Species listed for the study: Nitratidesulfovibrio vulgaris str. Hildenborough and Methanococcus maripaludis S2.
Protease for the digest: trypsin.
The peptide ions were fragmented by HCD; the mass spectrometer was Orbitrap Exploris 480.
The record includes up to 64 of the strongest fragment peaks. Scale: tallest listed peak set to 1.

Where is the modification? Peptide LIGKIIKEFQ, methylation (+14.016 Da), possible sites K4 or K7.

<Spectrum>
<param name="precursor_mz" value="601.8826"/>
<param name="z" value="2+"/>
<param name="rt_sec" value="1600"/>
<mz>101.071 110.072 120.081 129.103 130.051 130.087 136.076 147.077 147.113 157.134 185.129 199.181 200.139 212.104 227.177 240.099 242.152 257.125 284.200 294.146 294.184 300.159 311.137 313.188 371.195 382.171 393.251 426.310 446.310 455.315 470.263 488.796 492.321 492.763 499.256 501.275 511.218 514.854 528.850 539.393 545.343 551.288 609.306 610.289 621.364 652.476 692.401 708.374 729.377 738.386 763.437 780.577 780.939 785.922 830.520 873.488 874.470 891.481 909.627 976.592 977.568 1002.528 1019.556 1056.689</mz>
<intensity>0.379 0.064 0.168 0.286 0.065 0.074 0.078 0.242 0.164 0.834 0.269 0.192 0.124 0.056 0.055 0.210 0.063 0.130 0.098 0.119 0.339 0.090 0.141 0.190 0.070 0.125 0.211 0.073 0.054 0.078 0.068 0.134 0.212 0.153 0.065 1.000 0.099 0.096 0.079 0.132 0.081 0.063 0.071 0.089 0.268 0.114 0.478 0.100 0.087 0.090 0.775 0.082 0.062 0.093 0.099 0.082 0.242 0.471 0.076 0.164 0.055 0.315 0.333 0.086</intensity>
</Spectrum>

ion(s): b4+ at 426.310, b5+ at 539.393 and b6+ at 652.476 | fits: K4 | does not fit: K7. The position is K4, as in LIGK(+14.02)IIKEFQ.

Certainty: 0.90
Marked peaks: [(101.071, "imm(Q)"), (120.081, "imm(F)"), (130.051, "y1-NH3+"), (147.077, "y1+"), (199.181, "a2+"), (227.177, "b2+"), (284.200, "b3+"), (294.146, "y2+"), (426.310, "b4+"), (446.310, "b8-H2O++"), (455.315, "b8++"), (488.796, "y8++"), (528.850, "b9++"), (539.393, "b5+"), (545.343, "y9++"), (551.288, "y4+"), (652.476, "b6+"), (780.577, "b7+"), (909.627, "b8+"), (976.592, "y8+"), (1056.689, "b9+")]